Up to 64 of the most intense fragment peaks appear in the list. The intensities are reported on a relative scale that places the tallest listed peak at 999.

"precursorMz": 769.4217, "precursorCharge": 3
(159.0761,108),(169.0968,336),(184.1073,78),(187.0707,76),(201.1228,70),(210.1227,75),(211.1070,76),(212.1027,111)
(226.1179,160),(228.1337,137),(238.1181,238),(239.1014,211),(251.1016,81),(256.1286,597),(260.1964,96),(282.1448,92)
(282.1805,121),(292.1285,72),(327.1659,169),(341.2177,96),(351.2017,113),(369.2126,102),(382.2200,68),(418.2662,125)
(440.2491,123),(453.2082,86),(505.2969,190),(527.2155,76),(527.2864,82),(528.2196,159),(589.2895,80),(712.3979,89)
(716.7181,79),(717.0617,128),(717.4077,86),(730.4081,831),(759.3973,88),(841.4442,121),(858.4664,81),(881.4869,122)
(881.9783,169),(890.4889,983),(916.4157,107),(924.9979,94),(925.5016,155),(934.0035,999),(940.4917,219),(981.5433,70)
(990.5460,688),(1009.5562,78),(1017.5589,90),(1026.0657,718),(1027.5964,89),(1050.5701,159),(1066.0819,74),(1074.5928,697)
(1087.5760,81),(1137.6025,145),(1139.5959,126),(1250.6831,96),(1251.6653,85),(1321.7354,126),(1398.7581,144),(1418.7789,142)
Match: (cam)-TPALSPQRPLTTQQPQSGTLK
Estimated probability: 90%
Modified residues: carbamidomethylation on the N-terminus
Theoretical neutral mass: 2305.2390 Da
Precursor mass error: +1.8 ppm
Residues whose order the peaks leave open: P6-R8, P9-T11, T12-Q13, P15-Q16, G18-T19, L20-K21
Ions assigned:
- b1, 159.0761
- int(PA), 169.0968
- y4-NH3^2, 201.1228
- int(PQ), 226.1179
- a2, 228.1337
- b2-H2O, 238.1181
- b2, 256.1286
- y2, 260.1964
- int(PAL), 282.1805
- b3, 327.1659
- int(PALS), 369.2126
- int(PQR), 382.2200
- y4, 418.2662
- b4, 440.2491
- y5, 505.2969
- b5, 527.2864
- y7-H2O, 712.3979
- y7, 730.4081
- y8-NH3, 841.4442
- y8, 858.4664
- y16-H2O^2, 881.4869
- y16-NH3^2, 881.9783
- y16^2, 890.4889
- y17-H2O^2, 924.9979
- y17-H2O^2 isotope, 925.5016
- y17^2, 934.0035
- y18-H2O^2, 981.5433
- y18^2, 990.5460
- y19-NH3^2, 1017.5589
- y19^2, 1026.0657
- y20-NH3^2, 1066.0819
- y20^2, 1074.5928
- y10, 1087.5760
- y13, 1398.7581

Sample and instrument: Organism(s): Mus musculus. Experimental condition: genotype: wild type. Proteins were cut into peptides with trypsin. Instrument: Q Exactive Plus, HCD.